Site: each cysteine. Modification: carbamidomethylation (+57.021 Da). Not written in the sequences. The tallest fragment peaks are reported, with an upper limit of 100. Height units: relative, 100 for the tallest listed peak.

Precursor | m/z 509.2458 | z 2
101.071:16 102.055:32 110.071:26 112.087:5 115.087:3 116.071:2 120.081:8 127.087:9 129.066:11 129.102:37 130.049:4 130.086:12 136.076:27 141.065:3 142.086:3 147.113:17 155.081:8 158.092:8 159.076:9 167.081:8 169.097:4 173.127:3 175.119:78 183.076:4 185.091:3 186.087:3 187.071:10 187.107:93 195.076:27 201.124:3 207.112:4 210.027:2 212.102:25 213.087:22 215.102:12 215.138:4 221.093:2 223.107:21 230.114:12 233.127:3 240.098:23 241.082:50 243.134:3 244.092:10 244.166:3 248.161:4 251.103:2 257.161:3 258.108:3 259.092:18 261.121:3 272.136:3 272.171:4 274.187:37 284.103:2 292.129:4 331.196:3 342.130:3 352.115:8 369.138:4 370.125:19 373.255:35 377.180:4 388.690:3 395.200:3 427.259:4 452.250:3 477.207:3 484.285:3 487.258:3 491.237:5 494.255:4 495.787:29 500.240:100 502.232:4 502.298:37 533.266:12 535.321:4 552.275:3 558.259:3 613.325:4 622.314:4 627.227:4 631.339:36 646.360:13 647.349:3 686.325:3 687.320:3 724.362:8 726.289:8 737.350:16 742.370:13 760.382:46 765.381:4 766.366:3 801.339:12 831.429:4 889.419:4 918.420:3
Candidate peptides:
#1 QEEEEVVR [99%]
Molecular formula: C41H68N12O18
Theoretical neutral mass: 1016.4775 Da
Share of listed intensity explained: 48%
Backbone bonds with an ion: 7 of 7
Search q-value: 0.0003
From protein: YTH domain-containing family protein 1 (Ythdf1, P59326)
Observed mass: 1016.477 Da
Annotation:
mz,ion
175.119,y1
274.187,y2
373.255,y3
502.298,y4
631.339,y5
760.382,y6
889.419,y7
258.108,b2
158.092,y1-17
257.161,y2-17
484.285,y4-18
613.325,y5-18
742.370,y6-18
240.098,b2-18
241.082,b2-17
369.138,b3-18
370.125,b3-17
627.227,b5-18
726.289,b6-18
101.071,a1
230.114,a2
500.240,prec-18^2
259.092,internal-EE
102.055,imm. E
112.087,imm. R-17

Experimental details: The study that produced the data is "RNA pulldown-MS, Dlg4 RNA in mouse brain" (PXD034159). The origin of the sample is Mus musculus. Conditions of this sample: material: brain lysate; extract: RNA pulldown eluate (biotin elution). The peptides come from proteins digested with trypsin. Instrument = Q Exactive HF.